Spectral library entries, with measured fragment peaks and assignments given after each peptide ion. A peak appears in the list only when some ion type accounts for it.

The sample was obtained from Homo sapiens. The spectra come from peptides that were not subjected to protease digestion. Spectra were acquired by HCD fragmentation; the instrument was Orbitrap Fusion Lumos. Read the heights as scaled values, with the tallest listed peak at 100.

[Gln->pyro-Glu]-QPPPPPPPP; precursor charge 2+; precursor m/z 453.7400
116.0706: 11 <y1> / 181.0972: 61 <a2> /
195.1127: 21 <y2-18> / 209.0920: 92 <b2> /
213.1233: 81 <y2> / 292.1656: 14 <y3-18> /
306.1452: 12 <b3> / 310.1759: 56 <y3> /
375.2034: 5 <a4> / 389.2181: 100 <y4-18> /
403.1981: 10 <b4> / 407.2289: 59 <y4> /
472.2554: 16 <a5> / 486.2711: 25 <PPPPP internal> /
500.2492: 7 <b5> / 504.2820: 51 <y5> /
597.3040: 6 <b6> / 601.3352: 13 <y6> /
698.3868: 8 <y7>
How sure: near certain, 99%